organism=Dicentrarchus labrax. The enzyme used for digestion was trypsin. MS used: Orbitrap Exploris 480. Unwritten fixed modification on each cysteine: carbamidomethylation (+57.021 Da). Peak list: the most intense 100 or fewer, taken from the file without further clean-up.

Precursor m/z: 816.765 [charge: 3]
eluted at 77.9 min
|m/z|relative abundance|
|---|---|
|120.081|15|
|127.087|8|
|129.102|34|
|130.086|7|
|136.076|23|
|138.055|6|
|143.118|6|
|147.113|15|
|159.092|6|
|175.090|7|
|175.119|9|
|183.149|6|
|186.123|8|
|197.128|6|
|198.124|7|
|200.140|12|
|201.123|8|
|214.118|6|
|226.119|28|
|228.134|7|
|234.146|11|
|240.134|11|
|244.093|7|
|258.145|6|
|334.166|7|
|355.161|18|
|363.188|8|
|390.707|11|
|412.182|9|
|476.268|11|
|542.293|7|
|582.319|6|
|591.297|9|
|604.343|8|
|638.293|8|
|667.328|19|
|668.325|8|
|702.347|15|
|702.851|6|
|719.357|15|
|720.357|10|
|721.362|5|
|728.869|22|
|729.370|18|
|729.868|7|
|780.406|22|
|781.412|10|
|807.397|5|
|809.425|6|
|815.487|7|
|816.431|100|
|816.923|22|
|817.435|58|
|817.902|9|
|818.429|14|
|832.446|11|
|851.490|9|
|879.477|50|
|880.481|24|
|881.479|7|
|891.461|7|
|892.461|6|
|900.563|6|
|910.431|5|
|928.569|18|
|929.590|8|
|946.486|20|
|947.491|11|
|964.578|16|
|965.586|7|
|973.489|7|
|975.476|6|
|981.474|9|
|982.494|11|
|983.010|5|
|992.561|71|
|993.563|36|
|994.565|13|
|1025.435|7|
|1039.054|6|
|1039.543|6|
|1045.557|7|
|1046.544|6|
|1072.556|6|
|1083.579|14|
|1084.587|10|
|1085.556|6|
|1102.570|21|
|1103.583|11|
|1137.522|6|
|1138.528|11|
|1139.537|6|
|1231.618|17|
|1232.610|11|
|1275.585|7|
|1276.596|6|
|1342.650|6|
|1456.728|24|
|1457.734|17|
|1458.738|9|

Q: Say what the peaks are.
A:
y1 147.113
y2 234.146
y3 363.188
y4 476.268
y5 591.297
y6 719.357
y7 832.446
y8 946.486
y9 1045.557
y10 1102.570
y11 1231.618
y13 1456.728
y13 2+ 728.869
b5 667.328
b5 2+ 334.166
b6 780.406
b6 2+ 390.707
b7 879.477
b8 992.561
y1-H2O 129.102
y1-NH3 130.086
y10-NH3 1085.556
y12-NH3 1342.650
b8-CH4SO 928.569
internal VN-CO 186.123
internal PQ-CO 198.124
internal NI-CO 200.140
internal VN 214.118
internal PQ 226.119
internal NI 228.134
internal QD 244.093
internal PQE 355.161
internal PQEG 412.182
imm. Y 136.076
b5 iso1 668.325
y6 iso1 720.357
y6 iso2 721.362
y13 2+ iso1 729.370
y13 2+ iso2 729.868
b6 iso1 781.412
b7 iso1 880.481
b7 iso2 881.479
y8 iso1 947.491
b8 iso1 993.563
b8 iso2 994.565
y13 iso1 1457.734
y13 iso2 1458.738

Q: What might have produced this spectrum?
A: RSYM(+15.99)LLVLPQEGVNIQDIESK
Certainty: almost certain
Other possibilities: none close

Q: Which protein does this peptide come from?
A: Angiotensinogen (agt, A0A8C4E112), residues 316 to 336.